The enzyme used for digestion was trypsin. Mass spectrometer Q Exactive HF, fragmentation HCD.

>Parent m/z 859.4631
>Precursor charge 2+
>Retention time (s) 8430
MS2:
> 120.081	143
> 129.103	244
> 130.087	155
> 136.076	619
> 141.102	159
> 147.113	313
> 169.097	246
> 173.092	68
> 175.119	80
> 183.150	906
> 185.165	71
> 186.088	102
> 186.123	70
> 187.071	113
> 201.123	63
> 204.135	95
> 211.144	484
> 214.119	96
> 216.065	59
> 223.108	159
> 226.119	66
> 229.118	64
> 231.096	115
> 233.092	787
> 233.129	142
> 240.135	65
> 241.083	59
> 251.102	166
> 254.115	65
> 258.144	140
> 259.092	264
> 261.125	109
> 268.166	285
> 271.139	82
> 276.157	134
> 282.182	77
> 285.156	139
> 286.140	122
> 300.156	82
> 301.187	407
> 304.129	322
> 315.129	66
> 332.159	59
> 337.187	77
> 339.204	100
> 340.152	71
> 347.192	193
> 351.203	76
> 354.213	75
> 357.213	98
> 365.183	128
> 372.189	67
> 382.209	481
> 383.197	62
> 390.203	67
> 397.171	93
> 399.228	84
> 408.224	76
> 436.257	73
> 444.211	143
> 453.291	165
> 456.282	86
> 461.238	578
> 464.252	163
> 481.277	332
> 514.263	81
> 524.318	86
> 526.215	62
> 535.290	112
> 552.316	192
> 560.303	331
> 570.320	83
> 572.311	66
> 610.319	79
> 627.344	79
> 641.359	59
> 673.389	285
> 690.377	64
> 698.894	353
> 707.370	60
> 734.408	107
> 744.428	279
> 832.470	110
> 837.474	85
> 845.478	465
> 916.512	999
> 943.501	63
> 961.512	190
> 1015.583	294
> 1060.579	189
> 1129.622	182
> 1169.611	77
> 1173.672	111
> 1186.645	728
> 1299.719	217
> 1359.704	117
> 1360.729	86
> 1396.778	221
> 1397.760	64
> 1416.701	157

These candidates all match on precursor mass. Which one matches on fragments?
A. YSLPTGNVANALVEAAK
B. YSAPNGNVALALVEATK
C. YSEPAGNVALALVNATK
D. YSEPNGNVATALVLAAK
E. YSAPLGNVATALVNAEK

Answer: E
b and y ions that find a matching peak: 4 for A, 6 for B, 3 for C, 3 for D and 17 for E.

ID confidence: 99%
Fragment ions: 129.10 (y1-H2O), 130.09 (y1-NH3), 136.08 (imm. Y), 141.10 (internal AP-CO), 147.11 (y1), 169.10 (internal AP), 173.09 (internal AT), 183.15 (internal PL-CO), 186.09 (internal NA), 186.12 (internal NV-CO), 211.14 (internal PL), 214.12 (internal NV), 223.11 (a2), 233.09 (b2-H2O), 251.10 (b2), 258.14 (y2-H2O), 268.17 (internal PLG), 271.14 (internal GNV), 276.16 (y2), 282.18 (internal APL), 285.16 (internal LGN), 304.13 (b3-H2O), 315.13 (internal NAE), 339.20 (internal APLG), 347.19 (y3), 357.21 (internal ATAL), 382.21 (internal PLGN), 444.21 (y4-NH3), 461.24 (y4), 481.28 (internal PLGNV), 514.26 (b5-H2O), 552.32 (internal PLGNVA), 560.30 (y5), 641.36 (y13-H2O^2), 673.39 (y6), 690.38 (y14-NH3^2), 698.89 (y14^2), 734.41 (y15^2), 744.43 (y7), 845.48 (y8), 916.51 (y9), 1015.58 (y10), 1129.62 (y11), 1169.61 (y12-NH3), 1186.65 (y12), 1299.72 (y13), 1396.78 (y14)